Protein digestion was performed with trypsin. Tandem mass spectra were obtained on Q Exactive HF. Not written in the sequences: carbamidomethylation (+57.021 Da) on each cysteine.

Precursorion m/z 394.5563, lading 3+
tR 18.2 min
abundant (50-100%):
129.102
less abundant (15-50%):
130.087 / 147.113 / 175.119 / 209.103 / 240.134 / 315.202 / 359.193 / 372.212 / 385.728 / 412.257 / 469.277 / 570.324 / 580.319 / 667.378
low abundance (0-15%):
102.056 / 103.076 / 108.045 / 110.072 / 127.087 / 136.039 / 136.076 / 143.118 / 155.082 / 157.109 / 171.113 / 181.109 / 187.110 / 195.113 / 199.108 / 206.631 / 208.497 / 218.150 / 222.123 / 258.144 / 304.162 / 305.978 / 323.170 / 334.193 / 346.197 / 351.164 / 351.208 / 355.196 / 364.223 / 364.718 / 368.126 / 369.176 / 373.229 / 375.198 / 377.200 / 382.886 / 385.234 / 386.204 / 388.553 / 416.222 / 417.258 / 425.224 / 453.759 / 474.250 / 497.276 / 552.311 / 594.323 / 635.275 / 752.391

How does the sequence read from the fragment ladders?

The precursor appears at m/z 394.5563 with charge 3+; its neutral mass is 1180.647 Da.

Series: y; read from: C-terminus; start: water plus a proton (19.018):
y1 147.113: +128.095 = K
y2 218.150: +71.037 = A
y3 315.202: +97.052 = P
y4 412.257: +97.055 = P
y5 469.277: +57.020 = G
y6 570.324: +101.047 = T
y7 667.378: +97.054 = P
From the last y ion to the intact peptide (MH+): 514.28 = an unassigned stretch

These steps get as far as <514.28>PTGPPAK, leaving the gaps open.

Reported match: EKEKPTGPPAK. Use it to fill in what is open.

514.28 Da is EKEK, whose residues add up to 514.275.
Peptide mass: 1180.645 Da (calculated).

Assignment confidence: 0.99
Peak labels:
  147.11 y1
  218.15 y2
  315.20 y3
  412.26 y4
  206.63 y4++
  469.28 y5
  570.32 y6
  667.38 y7
  334.19 y7++
  258.14 b2
  129.10 y1-H2O
  130.09 y1-NH3
  552.31 y6-H2O
  453.76 y9-H2O++
  240.13 b2-H2O
  369.18 b3-H2O
  497.28 b4-H2O
  594.32 b5-H2O
  752.39 b7-H2O
  425.22 b8-H2O++
  474.25 b9-NH3++
  102.06 a1
  359.19 a3
  388.55 prec-H2O+++
  127.09 internal GP-CO
  155.08 internal GP
  171.11 internal PT-CO
  195.11 internal PP
  199.11 internal PT
  323.17 internal GPPA
  355.20 internal EKP